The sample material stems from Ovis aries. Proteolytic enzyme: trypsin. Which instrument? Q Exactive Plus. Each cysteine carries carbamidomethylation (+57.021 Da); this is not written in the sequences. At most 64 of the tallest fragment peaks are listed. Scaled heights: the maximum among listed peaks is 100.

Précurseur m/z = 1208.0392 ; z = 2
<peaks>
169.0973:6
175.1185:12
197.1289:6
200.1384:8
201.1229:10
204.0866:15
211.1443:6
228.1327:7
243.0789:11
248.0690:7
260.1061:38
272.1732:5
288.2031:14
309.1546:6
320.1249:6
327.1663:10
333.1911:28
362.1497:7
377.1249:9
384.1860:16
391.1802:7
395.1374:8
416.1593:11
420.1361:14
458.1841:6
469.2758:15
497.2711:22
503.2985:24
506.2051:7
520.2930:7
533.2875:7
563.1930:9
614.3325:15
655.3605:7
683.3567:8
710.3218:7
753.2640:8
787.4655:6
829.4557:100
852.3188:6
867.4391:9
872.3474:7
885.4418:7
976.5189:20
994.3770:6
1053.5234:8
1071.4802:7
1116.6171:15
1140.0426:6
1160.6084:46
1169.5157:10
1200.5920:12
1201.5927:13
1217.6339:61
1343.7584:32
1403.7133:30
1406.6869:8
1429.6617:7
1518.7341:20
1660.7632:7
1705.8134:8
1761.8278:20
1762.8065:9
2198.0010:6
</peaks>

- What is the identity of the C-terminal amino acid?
  K, lysine.

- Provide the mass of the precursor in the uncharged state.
  2414.064 Da, i.e. (m/z − 1.00728) × 2.

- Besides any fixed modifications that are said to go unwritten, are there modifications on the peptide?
  No, none.

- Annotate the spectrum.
  243.0789	b2-NH3
248.0690	internal CS
260.1061	b2
309.1546	internal PTQ-H2O
327.1663	internal PTQ
333.1911	y2
377.1249	internal CSF-H2O
384.1860	internal PTQG
395.1374	internal CSF
420.1361	b3
497.2711	internal PTQGI
503.2985	y4
506.2051	internal FGWD
614.3325	y5-NH3
829.4557	y7
976.5189	y8
1160.6084	y10
1200.5920	y11-NH3
1201.5927	y11-NH3 iso1
1217.6339	y11
1403.7133	y12
1518.7341	y13
1761.8278	y15

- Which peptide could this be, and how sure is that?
  - MQCSFGWDWGPSFPTQGIWK	0.99

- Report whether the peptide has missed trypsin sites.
  None present.

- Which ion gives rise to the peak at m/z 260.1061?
  Peak m/z 260.1061 -> b2: the first 2 residues (MQ), charge 1+.

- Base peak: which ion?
  That's y7 at m/z 829.4557, in other words the last 7 residues (PTQGIWK), charge 1+.